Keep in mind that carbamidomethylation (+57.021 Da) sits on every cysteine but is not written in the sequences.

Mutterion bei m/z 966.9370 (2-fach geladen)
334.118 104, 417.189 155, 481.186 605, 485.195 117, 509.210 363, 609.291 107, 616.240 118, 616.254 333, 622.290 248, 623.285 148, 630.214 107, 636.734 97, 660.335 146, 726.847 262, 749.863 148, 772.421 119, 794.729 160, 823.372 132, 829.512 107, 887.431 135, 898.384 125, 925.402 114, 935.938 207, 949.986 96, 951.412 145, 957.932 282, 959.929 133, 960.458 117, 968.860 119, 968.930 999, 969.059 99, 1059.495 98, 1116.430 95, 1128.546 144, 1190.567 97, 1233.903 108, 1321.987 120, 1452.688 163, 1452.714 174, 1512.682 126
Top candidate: M[Oxidation]WFPEVQNIYYQGNK
Estimated confidence: 60%
Next best: something else, probability 40%
Precursor neutral mass: 1931.859 Da
Labelled peaks: 334.118 = b2 | 417.189 = b3-CH4SO | 481.186 = b3 | 609.291 = y5 | 726.847 = y12 2+ | 957.932 = precursor-H2O 2+ | 1452.714 = y12

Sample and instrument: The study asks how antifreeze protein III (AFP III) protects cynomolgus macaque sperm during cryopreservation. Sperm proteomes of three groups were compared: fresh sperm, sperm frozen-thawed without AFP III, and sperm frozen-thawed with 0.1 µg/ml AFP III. The sample: organism: Macaca fascicularis; material: sperm. Digested with trypsin. Acquisition was done on timsTOF Pro.